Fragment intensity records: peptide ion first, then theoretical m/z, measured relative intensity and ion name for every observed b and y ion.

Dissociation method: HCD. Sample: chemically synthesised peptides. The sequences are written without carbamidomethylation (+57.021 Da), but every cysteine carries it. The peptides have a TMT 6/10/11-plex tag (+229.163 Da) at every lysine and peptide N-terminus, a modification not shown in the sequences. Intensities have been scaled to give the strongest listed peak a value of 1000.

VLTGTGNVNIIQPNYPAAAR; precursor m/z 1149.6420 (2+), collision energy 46
175.119   430 "y1"; 246.156   70 "y2"; 317.193   50 "y3"; 329.239   1000 "b1"; 388.230   30 "y4";
442.323   520 "b2"; 485.283   220 "y5"; 543.370   180 "b3"; 600.392   120 "b4"; 648.346   70 "y6";
701.440   110 "b5"; 758.461   90 "b6"; 859.442   180 "y8"; 872.504   290 "b7"; 971.572   60 "b8";
987.501   30 "y9"; 1085.615   140 "b9"; 1100.585   30 "y10"

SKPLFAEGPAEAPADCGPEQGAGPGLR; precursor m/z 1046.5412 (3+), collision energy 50
175.119   560 "y1"; 288.203   70 "y2"; 317.202   420 "b1"; 337.734   420 "b2 2+"; 345.224   40 "y3";
386.260   150 "b3 2+"; 442.277   270 "y4"; 442.802   840 "b4 2+"; 499.299   280 "y5"; 516.336   1000 "b5 2+";
551.855   450 "b6 2+"; 570.336   120 "y6"; 616.376   390 "b7 2+"; 627.357   280 "y7"; 644.887   430 "b8 2+";
674.460   740 "b2"; 693.413   20 "b9 2+"; 728.932   10 "b10 2+"; 755.416   240 "y8"; 771.513   120 "b3";
884.597   330 "b4"; 981.511   140 "y10"; 1031.665   270 "b5"; 1038.533   160 "y11"; 1102.703   140 "b6";
1198.563   230 "y12"; 1231.745   90 "b7"; 1288.767   80 "b8"; 1313.590   40 "y13"; 1384.627   30 "y14";
1481.680   50 "y15"

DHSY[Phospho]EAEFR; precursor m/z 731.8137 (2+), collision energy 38
175.119   460 "y1"; 322.187   1000 "y2"; 345.197   730 "b1"; 406.663   120 "b4 2+"; 451.230   60 "y3";
471.184   260 "b5 2+"; 482.256   200 "b2"; 506.702   200 "b6 2+"; 522.267   220 "y4"; 559.719   70 "y8 2+";
569.288   100 "b3"; 571.224   110 "b7 2+"; 644.758   20 "b8 2+"; 651.310   40 "y5"; 812.318   30 "b4";
894.339   40 "y6"; 941.360   110 "b5"; 981.371   110 "y7"; 1012.397   80 "b6"; 1118.430   260 "y8";
1141.440   160 "b7"; 1288.508   70 "b8"

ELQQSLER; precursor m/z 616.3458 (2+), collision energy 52
175.119   1000 "y1"; 304.162   70 "y2"; 359.213   900 "b1"; 417.246   50 "y3"; 472.297   490 "b2";
504.278   50 "y4"; 600.355   320 "b3"; 632.336   20 "y5"; 728.414   100 "b4"; 815.446   30 "b5";
873.479   30 "y7"

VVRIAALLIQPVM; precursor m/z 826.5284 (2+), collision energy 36
150.058   40 "y1"; 249.127   170 "y2"; 329.239   60 "b1"; 346.180   330 "y3"; 420.287   40 "b6 2+";
474.238   20 "y4"; 476.829   190 "b7 2+"; 533.371   620 "b8 2+"; 584.408   40 "b3"; 589.913   500 "b9 2+";
653.942   1000 "b10 2+"; 702.469   70 "b11 2+"; 752.003   40 "b12 2+"; 768.529   20 "b5"; 839.566   30 "b6";
952.651   130 "b7"; 1065.735   280 "b8"; 1178.819   240 "b9"; 1306.877   280 "b10"

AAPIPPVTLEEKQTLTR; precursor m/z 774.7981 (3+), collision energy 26
175.119   100 "y1"; 276.167   20 "y2"; 301.207   270 "b1"; 372.244   460 "b2"; 389.251   20 "y3";
469.297   100 "b3"; 488.311   80 "y6 2+"; 490.298   40 "y4"; 552.832   90 "y7 2+"; 582.381   590 "b4";
617.354   30 "y8 2+"; 618.357   30 "y5"; 673.896   30 "y9 2+"; 724.420   60 "y10 2+"; 822.480   110 "y12 2+";
853.019   30 "b12 2+"; 871.006   1000 "y13 2+"; 875.555   20 "b7"; 917.048   30 "b13 2+"; 927.549   30 "y14 2+";
967.572   30 "b14 2+"; 975.615   50 "y6"; 976.075   200 "y15 2+"; 1011.593   120 "y16 2+"; 1024.114   30 "b15 2+";
1074.638   80 "b16 2+"; 1104.657   60 "y7"; 1218.729   10 "b10"; 1233.700   70 "y8"; 1346.784   40 "y9";
1347.772   30 "b11"; 1447.832   80 "y10"; 1546.900   20 "y11"; 1643.953   100 "y12"; 1741.006   170 "y13"

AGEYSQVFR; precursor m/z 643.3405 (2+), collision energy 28
175.119   1000 "y1"; 301.207   390 "b1"; 322.187   120 "y2"; 358.229   110 "b2"; 421.256   50 "y3";
487.271   590 "b3"; 636.346   100 "y5"; 650.335   330 "b4"; 737.367   200 "b5"; 799.410   270 "y6";
865.425   670 "b6"; 964.494   440 "b7"; 985.474   270 "y8"; 1111.562   240 "b8"

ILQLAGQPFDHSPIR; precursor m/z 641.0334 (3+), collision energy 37
175.119   140 "y1"; 305.177   80 "y5 2+"; 343.254   210 "b1"; 362.690   60 "y6 2+"; 385.256   180 "y3";
436.225   90 "y7 2+"; 456.338   300 "b2"; 472.288   250 "y4"; 484.751   440 "y8 2+"; 577.291   10 "y10 2+";
584.397   1000 "b3"; 609.347   580 "y5"; 612.810   10 "y11 2+"; 697.481   590 "b4"; 724.374   250 "y6";
768.518   280 "b5"; 825.540   330 "b6"; 871.442   170 "y7"; 953.598   230 "b7"; 968.495   760 "y8";
1096.553   10 "y9"; 1153.575   100 "y10"; 1224.612   40 "y11"; 1312.746   20 "b10"; 1337.696   10 "y12"

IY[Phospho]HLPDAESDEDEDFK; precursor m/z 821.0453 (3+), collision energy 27
343.254   40 "b1"; 362.175   170 "b3 2+"; 376.276   460 "y1"; 418.717   300 "b4 2+"; 467.243   40 "b5 2+";
523.344   500 "y2"; 524.757   450 "b6 2+"; 560.276   370 "b7 2+"; 586.284   60 "b2"; 624.797   820 "b8 2+";
638.371   440 "y3"; 668.313   210 "b9 2+"; 723.343   400 "b3"; 725.826   740 "b10 2+"; 767.414   330 "y4";
790.348   470 "b11 2+"; 813.354   950 "y12 2+"; 836.427   1000 "b4"; 847.861   580 "b12 2+"; 869.896   120 "y13 2+";
882.441   440 "y5"; 912.382   290 "b13 2+"; 969.896   390 "b14 2+"; 1011.483   250 "y6"; 1043.430   80 "b15 2+";
1048.507   50 "b6"; 1126.510   200 "y7"; 1213.542   300 "y8"; 1342.585   100 "y9"; 1413.622   90 "y10";
1625.702   70 "y12"

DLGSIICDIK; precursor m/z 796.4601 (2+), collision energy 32
345.197   660 "b1"; 376.276   560 "y1"; 458.281   240 "b2"; 489.360   1000 "y2"; 515.303   210 "b3";
602.335   460 "b4"; 604.387   150 "y3"; 715.419   420 "b5"; 764.417   370 "y4"

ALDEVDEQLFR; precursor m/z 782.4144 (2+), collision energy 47
175.119   1000 "y1"; 301.207   860 "b1"; 322.187   190 "y2"; 414.291   220 "b2"; 435.271   90 "y3";
529.318   730 "b3"; 563.330   140 "y4"; 658.361   500 "b4"; 692.373   250 "y5"; 757.429   90 "b5";
807.400   20 "y6"; 872.456   300 "b6"; 906.468   30 "y7"; 1001.499   50 "b7"; 1035.510   40 "y8"

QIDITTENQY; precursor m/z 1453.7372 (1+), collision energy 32
358.229   300 "b1"; 471.313   180 "b2"; 586.340   1000 "b3"; 699.424   370 "b4"; 800.472   300 "b5";
901.519   150 "b6"; 1030.562   240 "b7"; 1144.605   200 "b8"; 1272.663   130 "b9"

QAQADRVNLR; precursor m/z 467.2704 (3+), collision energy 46
175.119   940 "y1"; 288.203   160 "y2"; 329.211   210 "y5 2+"; 358.229   1000 "b1"; 402.246   260 "y3";
422.243   20 "y7 2+"; 429.266   670 "b2"; 450.248   170 "b6 2+"; 486.273   30 "y8 2+"; 501.314   390 "y4";
521.791   70 "y9 2+"; 556.804   80 "b8 2+"; 557.324   340 "b3"; 628.362   90 "b4"; 743.389   170 "b5";
1042.575   20 "y9"